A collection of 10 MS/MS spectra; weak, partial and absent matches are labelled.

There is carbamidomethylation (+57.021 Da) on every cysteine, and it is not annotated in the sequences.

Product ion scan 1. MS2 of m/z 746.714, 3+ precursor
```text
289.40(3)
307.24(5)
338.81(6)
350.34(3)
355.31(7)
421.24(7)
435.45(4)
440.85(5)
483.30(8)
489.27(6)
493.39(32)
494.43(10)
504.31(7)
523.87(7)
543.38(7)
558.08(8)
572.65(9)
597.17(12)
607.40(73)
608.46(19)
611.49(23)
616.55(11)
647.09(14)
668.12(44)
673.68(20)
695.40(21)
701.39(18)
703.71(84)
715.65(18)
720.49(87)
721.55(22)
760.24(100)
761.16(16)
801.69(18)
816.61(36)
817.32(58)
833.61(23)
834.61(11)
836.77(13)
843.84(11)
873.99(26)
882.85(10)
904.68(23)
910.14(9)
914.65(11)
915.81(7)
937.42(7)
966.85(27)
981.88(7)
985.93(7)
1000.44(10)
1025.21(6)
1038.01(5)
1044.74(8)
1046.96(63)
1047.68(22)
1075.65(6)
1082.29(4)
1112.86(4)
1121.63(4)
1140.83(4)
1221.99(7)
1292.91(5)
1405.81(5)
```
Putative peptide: DSFAAPEKDIFLALLNWCK
Match confidence: secure, 99%
Matched intensity: 61%
Interpreted peaks: 307.24 -> y2, 350.34 -> b3, 421.24 -> b4, 493.39 -> y3, 494.43 -> y3 iso1, 607.40 -> y4, 608.46 -> y4 iso1, 611.49 -> b11^2, 668.12 -> b12^2, 701.39 -> b7-NH3, 703.71 -> b13^2, 720.49 -> y5, 721.55 -> y5 iso1, 760.24 -> b14^2, 816.61 -> b15^2, 833.61 -> y6, 834.61 -> y6 iso1, 904.68 -> y7, 966.85 -> b17^2, 1046.96 -> b18^2, 1405.81 -> b13

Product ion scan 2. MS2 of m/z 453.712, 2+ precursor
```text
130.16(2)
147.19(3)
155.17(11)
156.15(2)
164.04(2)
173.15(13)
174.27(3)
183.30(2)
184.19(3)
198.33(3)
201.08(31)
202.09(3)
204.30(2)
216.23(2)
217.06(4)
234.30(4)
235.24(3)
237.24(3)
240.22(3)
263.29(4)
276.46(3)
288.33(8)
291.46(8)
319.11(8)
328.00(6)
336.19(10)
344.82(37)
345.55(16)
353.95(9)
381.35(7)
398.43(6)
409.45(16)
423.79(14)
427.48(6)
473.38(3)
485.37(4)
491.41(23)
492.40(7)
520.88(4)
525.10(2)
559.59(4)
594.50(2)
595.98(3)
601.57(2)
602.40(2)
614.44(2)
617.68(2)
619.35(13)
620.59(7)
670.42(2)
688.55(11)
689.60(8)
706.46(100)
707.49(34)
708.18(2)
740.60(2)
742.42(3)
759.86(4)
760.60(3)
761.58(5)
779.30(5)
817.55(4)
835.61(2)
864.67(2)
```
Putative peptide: AESQSQEK
Match confidence: secure, 99%
Matched intensity: 62%
Interpreted peaks: 147.19 -> y1, 173.15 -> a2, 201.08 -> b2, 288.33 -> b3, 344.82 -> y6-H2O^2, 353.95 -> y6^2, 409.45 -> y7-H2O^2, 473.38 -> y4-H2O, 485.37 -> b5-H2O, 491.41 -> y4, 492.40 -> y4 iso1, 602.40 -> y5-NH3, 619.35 -> y5, 688.55 -> y6-H2O, 706.46 -> y6, 707.49 -> y6 iso1, 742.42 -> b7-H2O, 760.60 -> b7, 817.55 -> y7-H2O, 835.61 -> y7

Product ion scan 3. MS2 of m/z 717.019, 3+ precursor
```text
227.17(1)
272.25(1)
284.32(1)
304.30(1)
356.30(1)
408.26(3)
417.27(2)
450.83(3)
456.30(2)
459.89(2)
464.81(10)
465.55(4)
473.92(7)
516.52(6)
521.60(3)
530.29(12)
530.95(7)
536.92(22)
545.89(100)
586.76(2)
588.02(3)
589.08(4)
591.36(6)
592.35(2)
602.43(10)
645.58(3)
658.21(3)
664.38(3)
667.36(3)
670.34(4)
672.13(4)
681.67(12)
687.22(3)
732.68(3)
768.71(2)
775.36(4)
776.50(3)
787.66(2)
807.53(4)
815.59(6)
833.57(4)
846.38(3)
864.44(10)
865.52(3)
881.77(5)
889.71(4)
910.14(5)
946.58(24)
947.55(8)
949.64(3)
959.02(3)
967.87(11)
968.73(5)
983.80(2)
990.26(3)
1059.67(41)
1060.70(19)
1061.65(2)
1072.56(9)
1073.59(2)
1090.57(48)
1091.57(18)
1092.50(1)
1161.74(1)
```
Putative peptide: ITADMKNATLSLNSNDSEPK
Match confidence: probable, 90%
Matched intensity: 67%
Interpreted peaks: 464.81 -> b9-H2O^2, 473.92 -> b9^2, 530.29 -> b10^2, 536.92 -> y10-H2O^2, 545.89 -> y10^2, 602.43 -> y11^2, 946.58 -> b9, 947.55 -> b9 iso1, 967.87 -> y18^2, 1059.67 -> b10, 1060.70 -> b10 iso1, 1072.56 -> y10-H2O, 1090.57 -> y10, 1091.57 -> y10 iso1

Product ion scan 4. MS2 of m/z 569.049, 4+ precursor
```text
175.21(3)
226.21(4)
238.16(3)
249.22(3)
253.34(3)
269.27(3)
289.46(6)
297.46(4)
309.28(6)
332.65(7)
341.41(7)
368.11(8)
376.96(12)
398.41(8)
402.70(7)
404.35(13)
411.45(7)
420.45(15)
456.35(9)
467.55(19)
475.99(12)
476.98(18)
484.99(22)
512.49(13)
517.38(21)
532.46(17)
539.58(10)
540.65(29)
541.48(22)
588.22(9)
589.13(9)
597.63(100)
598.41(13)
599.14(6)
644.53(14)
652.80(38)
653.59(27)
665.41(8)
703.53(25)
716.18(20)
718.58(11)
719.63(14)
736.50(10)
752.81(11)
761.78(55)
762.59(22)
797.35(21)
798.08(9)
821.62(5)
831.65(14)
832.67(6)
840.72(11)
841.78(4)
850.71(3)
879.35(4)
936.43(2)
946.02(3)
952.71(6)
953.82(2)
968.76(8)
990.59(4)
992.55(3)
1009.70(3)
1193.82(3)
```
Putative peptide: KVDHNSASLQPQHQSVITQR
Match confidence: secure, 99%
Matched intensity: 49%
Interpreted peaks: 175.21 -> y1, 341.41 -> b6^2, 376.96 -> b7^2, 404.35 -> y3, 420.45 -> b8^2, 476.98 -> b9^2, 484.99 -> y8^2, 517.38 -> y4, 597.63 -> y10^2, 644.53 -> b12-H2O^2 or y17^3, 703.53 -> y6, 716.18 -> y19^3, 761.78 -> y13^2, 797.35 -> y14^2, 831.65 -> y7, 832.67 -> y7 iso1, 840.72 -> y15^2, 879.35 -> b16^2, 952.71 -> b9, 953.82 -> b9 iso1, 968.76 -> y8, 1193.82 -> y10

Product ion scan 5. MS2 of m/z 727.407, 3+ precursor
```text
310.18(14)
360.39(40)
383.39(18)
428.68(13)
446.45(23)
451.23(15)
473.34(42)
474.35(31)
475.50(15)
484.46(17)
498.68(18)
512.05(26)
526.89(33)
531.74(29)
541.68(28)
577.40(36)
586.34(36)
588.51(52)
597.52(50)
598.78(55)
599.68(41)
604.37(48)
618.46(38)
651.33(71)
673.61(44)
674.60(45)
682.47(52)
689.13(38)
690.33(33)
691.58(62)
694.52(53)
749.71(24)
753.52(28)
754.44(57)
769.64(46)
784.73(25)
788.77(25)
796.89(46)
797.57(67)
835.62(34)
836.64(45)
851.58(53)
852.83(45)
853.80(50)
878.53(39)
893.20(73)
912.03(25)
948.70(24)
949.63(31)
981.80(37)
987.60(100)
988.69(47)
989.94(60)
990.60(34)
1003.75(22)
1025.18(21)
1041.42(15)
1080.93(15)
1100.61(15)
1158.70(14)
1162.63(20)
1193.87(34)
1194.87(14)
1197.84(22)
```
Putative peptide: VIGSPTPLTTLLPGDLLSGESL
Match confidence: uncertain, 60%
Interpreted peaks: 383.39 -> b8^2, 484.46 -> b10^2, 531.74 -> b11-H2O^2, 597.52 -> b12^2, 674.60 -> b14^2, 788.77 -> b16^2, 981.80 -> b20^2, 987.60 -> y10, 988.69 -> y10 iso1, 1025.18 -> b21^2, 1100.61 -> y11

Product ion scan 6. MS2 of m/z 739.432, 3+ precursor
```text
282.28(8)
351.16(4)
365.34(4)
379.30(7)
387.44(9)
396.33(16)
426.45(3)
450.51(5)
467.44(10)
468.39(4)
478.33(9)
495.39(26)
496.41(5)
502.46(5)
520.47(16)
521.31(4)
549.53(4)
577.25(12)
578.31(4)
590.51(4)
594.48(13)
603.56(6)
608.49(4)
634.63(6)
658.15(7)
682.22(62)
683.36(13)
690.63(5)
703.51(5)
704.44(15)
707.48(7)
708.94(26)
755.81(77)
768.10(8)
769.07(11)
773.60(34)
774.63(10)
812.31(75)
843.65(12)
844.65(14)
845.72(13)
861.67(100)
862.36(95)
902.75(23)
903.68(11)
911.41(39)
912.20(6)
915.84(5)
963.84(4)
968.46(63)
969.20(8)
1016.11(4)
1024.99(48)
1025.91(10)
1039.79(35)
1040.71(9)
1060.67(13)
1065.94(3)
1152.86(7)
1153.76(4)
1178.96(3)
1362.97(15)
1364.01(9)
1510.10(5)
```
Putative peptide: PALNVVIFPLLHEGLTDVIR
Match confidence: probable, 90%
Matched intensity: 70%
Interpreted peaks: 282.28 -> b3, 379.30 -> b4-NH3, 387.44 -> y3, 396.33 -> b4, 467.44 -> a5, 478.33 -> b5-NH3, 495.39 -> b5, 496.41 -> b5 iso1, 502.46 -> y4, 520.47 -> y9^2, 577.25 -> y10^2, 594.48 -> b6, 603.56 -> y5, 658.15 -> b12^2, 682.22 -> y12^2, 690.63 -> b7-NH3, 755.81 -> y13^2, 773.60 -> y7, 774.63 -> y7 iso1, 812.31 -> y14^2, 861.67 -> y15^2, 902.75 -> y8 or y16-NH3^2, 911.41 -> y16^2, 915.84 -> b17^2, 968.46 -> y17^2, 1024.99 -> y18^2, 1039.79 -> y9, 1040.71 -> y9 iso1, 1152.86 -> y10, 1153.76 -> y10 iso1, 1362.97 -> y12, 1364.01 -> y12 iso1, 1510.10 -> y13

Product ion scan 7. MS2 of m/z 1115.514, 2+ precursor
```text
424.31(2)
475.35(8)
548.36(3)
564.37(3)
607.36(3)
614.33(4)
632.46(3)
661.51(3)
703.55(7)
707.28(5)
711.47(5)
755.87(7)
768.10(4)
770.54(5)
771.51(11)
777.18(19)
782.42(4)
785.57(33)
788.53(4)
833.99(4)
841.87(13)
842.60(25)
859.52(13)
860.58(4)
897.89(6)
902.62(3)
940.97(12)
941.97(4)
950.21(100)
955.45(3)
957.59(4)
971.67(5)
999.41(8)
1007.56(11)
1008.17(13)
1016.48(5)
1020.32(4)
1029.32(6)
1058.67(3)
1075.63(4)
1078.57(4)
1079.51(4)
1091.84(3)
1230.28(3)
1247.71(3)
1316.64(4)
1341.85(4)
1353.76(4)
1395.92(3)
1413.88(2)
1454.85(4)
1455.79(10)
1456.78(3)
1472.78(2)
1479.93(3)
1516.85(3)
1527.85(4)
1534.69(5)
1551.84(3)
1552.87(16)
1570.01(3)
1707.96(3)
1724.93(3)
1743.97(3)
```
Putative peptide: SEDSELPPQTASEAPSEGSRR
Match confidence: secure, 99%
Matched intensity: 54%
Interpreted peaks: 475.35 -> y4, 548.36 -> b5, 771.51 -> y7-NH3, 785.57 -> y15^2, 788.53 -> y7, 841.87 -> y16^2, 859.52 -> y8, 860.58 -> y8 iso1, 940.97 -> y18-H2O^2, 950.21 -> y18^2, 955.45 -> a9, 1007.56 -> y19^2, 1075.63 -> y10, 1247.71 -> y12, 1454.85 -> y14-H2O, 1455.79 -> y14-NH3, 1456.78 -> y14-NH3 iso1, 1472.78 -> y14, 1551.84 -> y15-H2O, 1552.87 -> y15-NH3

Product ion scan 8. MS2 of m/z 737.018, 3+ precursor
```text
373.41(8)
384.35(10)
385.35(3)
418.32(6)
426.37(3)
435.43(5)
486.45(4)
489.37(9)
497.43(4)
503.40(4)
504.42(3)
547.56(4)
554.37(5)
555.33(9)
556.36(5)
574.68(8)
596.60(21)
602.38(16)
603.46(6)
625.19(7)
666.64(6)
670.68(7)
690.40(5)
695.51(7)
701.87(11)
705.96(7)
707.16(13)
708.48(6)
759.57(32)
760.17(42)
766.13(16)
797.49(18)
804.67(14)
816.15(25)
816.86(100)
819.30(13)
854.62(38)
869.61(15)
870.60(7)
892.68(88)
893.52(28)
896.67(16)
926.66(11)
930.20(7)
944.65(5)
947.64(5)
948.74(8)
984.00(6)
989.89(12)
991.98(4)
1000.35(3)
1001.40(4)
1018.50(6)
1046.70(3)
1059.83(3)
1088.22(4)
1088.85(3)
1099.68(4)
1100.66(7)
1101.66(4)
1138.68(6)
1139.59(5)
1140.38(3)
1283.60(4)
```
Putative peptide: EGSGGNAWDSGPPAGPGILAWGR
Match confidence: secure, 99%
Matched intensity: 31%
Interpreted peaks: 418.32 -> y3, 435.43 -> y8^2, 489.37 -> y4, 555.33 -> b7-H2O, 596.60 -> y12^2, 602.38 -> y5, 603.46 -> y5 iso1, 759.57 -> b8, 804.67 -> b18^2, 819.30 -> y16^2, 854.62 -> y17^2, 869.61 -> y8, 870.60 -> y8 iso1, 896.67 -> b20^2, 926.66 -> y9, 989.89 -> b21^2, 1018.50 -> b11, 1283.60 -> b14

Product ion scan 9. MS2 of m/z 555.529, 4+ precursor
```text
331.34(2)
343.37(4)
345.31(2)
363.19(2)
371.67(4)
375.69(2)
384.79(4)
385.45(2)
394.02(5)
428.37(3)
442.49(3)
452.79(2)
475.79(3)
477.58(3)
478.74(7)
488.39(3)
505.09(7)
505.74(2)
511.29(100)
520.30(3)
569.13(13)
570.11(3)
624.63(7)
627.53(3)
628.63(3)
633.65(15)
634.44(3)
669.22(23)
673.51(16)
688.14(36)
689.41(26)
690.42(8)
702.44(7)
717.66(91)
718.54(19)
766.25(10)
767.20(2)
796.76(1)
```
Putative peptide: ASGDKETPPAEGEGHEAPIAKK
Match confidence: probable, 90%
Matched intensity: 73%
Interpreted peaks: 511.29 -> y15^3, 569.13 -> y11^2, 627.53 -> y6, 633.65 -> y12^2, 669.22 -> y13^2, 688.14 -> y20^3, 689.41 -> b7, 690.42 -> b7 iso1, 717.66 -> y14^2, 766.25 -> y15^2

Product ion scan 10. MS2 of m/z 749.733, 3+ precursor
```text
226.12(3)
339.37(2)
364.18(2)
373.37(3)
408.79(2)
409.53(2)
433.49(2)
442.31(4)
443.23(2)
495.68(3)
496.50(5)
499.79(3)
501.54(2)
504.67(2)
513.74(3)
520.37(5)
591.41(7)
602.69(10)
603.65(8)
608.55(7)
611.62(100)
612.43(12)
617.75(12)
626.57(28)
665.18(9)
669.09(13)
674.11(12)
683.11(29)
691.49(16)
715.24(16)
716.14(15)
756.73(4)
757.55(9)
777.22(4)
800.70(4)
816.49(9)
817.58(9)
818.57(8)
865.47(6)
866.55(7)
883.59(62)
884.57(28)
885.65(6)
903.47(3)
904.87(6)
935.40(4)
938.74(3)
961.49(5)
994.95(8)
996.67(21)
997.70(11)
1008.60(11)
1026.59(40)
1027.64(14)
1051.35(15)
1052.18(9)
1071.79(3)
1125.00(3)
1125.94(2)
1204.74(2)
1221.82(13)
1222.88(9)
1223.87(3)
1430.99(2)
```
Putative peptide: LQVHLSSTCPQIFSEFLLK
Match confidence: secure, 99%
Matched intensity: 68%
Interpreted peaks: 373.37 -> y3, 442.31 -> y7^2, 513.74 -> b9^2, 520.37 -> y4, 591.41 -> b5, 602.69 -> y10-H2O^2, 611.62 -> y10^2, 617.75 -> b11-H2O^2 or b11-NH3^2, 626.57 -> b11^2, 674.11 -> b12-H2O^2, 683.11 -> b12^2, 691.49 -> y11^2, 756.73 -> b13^2, 865.47 -> y7-H2O, 883.59 -> y7, 884.57 -> y7 iso1, 996.67 -> y8, 997.70 -> y8 iso1, 1008.60 -> b9-H2O, 1026.59 -> b9, 1027.64 -> b9 iso1, 1051.35 -> b18^2, 1221.82 -> y10, 1222.88 -> y10 iso1

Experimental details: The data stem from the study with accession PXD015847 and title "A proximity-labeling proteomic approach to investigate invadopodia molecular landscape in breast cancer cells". The sample was sourced from Homo sapiens. The peptides result from digestion with trypsin. Recorded on LTQ Orbitrap Velos. Fragment masses are of low resolution, good to about 0.5 m/z.